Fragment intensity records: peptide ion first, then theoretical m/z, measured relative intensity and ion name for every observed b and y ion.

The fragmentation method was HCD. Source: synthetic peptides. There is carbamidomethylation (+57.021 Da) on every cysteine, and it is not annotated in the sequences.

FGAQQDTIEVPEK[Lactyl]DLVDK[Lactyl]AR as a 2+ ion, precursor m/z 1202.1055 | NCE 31
1314.690, 100 "y10"
446.272, 25 "y3"
175.119, 19 "y1"
532.251, 19 "b5"
647.278, 19 "b6"
748.326, 16 "b7"
1089.521, 13 "b10"
404.193, 12 "b4"
1079.531, 10 "b18(2+)"
561.299, 10 "y4"
773.452, 9 "y6"
276.134, 9 "b3"
936.483, 8 "y15(2+)"
1413.758, 8 "y11"
205.097, 7 "b2"
1088.595, 6 "y8"
246.156, 6 "y2"
990.453, 6 "b9"
1542.801, 5 "y12"
861.410, 4 "b8"
758.370, 4 "b13(2+)"
660.367, 3 "y5"
1100.061, 3 "y18(2+)"
1000.513, 1 "y16(2+)"
888.479, 1 "y7"
1756.933, 1 "y14"

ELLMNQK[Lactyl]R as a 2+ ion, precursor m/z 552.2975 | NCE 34
748.377, 100 "y5"
617.337, 94 "y4"
175.119, 70 "y1"
861.461, 64 "y6"
243.134, 40 "b2"
503.294, 38 "y3"
375.235, 11 "y2"
356.218, 6 "b3"
601.301, 3 "b5"
431.234, 3 "y6(2+)"

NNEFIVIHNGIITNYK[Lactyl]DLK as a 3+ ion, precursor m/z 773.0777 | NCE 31
229.093, 100 "b2"
1066.578, 60 "y8"
358.136, 57 "b3"
953.494, 54 "y7"
744.396, 50 "y12(2+)"
260.197, 33 "y2"
375.224, 29 "y3"
907.015, 27 "y15(2+)"
147.113, 27 "y1"
1350.726, 24 "y11"
738.403, 24 "y5"
1487.785, 19 "y12"
980.549, 19 "y16(2+)"
852.446, 18 "y6"
575.340, 16 "y4"
1236.683, 16 "y10"
505.204, 14 "b4"
850.473, 10 "y14(2+)"
1179.662, 9 "y9"
1600.869, 8 "y13"
800.938, 7 "y13(2+)"
717.357, 6 "b6"
790.415, 5 "b14(2+)"
1045.070, 3 "y17(2+)"
1138.564, 3 "b10"
569.786, 3 "b10(2+)"
1251.648, 3 "b11"
967.500, 1 "b8"
541.275, 1 "b9(2+)"

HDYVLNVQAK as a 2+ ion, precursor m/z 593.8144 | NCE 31
147.113, 100 "y1"
253.093, 71 "b2"
218.150, 35 "y2"
1049.563, 28 "y9"
515.225, 27 "b4"
742.352, 26 "b6"
421.214, 15 "b7(2+)"
559.320, 15 "y5"
628.309, 14 "b5"
672.404, 14 "y6"
841.420, 14 "b7"
934.536, 13 "y8"
771.472, 12 "y7"
416.156, 10 "b3"
346.208, 8 "y3"
969.479, 4 "b8"
314.658, 3 "b5(2+)"
371.680, 1 "b6(2+)"

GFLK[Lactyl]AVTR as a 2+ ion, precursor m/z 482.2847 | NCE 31
446.272, 100 "y4"
646.388, 94 "y5"
759.472, 69 "y6"
205.097, 47 "b2"
175.119, 38 "y1"
380.240, 23 "y6(2+)"
375.235, 23 "y3"
276.167, 20 "y2"
323.698, 12 "y5(2+)"
318.181, 9 "b3"
518.297, 5 "b4"
395.229, 2 "b7(2+)"
688.403, 2 "b6"
453.774, 1 "y7(2+)"
789.451, 1 "b7"

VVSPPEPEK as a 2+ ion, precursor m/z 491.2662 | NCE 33
783.388, 100 "y7"
696.356, 67 "y6"
373.208, 66 "y3"
599.304, 58 "y5"
199.144, 46 "b2"
348.682, 32 "y6(2+)"
147.113, 16 "y1"
882.457, 9 "y8"
286.176, 8 "b3"
392.198, 4 "y7(2+)"
502.251, 4 "y4"
300.155, 3 "y5(2+)"
276.155, 3 "y2"
835.420, 1 "b8"

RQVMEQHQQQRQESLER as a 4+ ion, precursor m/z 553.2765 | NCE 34
651.331, 100 "y10(2+)"
175.119, 85 "y1"
644.318, 79 "b5"
772.377, 62 "b6"
719.861, 62 "y11(2+)"
587.302, 43 "y9(2+)"
480.243, 41 "y11(3+)"
384.235, 38 "b3"
569.609, 34 "b13(3+)"
519.251, 29 "b8(2+)"
523.273, 28 "y8(2+)"
515.276, 23 "b4"
455.222, 20 "b7(2+)"
789.389, 18 "b12(2+)"
853.911, 18 "b13(2+)"

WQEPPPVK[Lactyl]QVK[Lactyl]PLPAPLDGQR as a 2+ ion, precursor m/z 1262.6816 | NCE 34
1063.589, 100 "y10"
360.199, 78 "y3"
1041.091, 70 "y18(2+)"
992.565, 49 "y17(2+)"
853.453, 49 "y8"
1263.706, 37 "y11"
685.363, 28 "y6"
1690.949, 24 "y14"
1362.774, 23 "y12"
175.119, 23 "y1"
1490.833, 19 "y13"
588.310, 14 "y5"
1887.070, 13 "y16"
638.293, 10 "b5"
315.145, 10 "b2"

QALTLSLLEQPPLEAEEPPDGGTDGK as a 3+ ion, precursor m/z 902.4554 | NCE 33
843.384, 100 "y9"
804.873, 55 "y16(2+)"
1097.620, 32 "b10"
147.113, 21 "y1"
534.252, 19 "y6"
204.134, 18 "y2"
422.196, 18 "y9(2+)"
746.332, 16 "y8"
1172.507, 12 "y12"
313.187, 11 "b3"
727.435, 9 "b7"
972.427, 9 "y10"
1511.686, 7 "y15"
1608.739, 7 "y16"
414.235, 7 "b4"
756.347, 7 "y15(2+)"
373.669, 6 "y8(2+)"
969.562, 5 "b9"
1101.469, 5 "y11"
200.103, 4 "b2"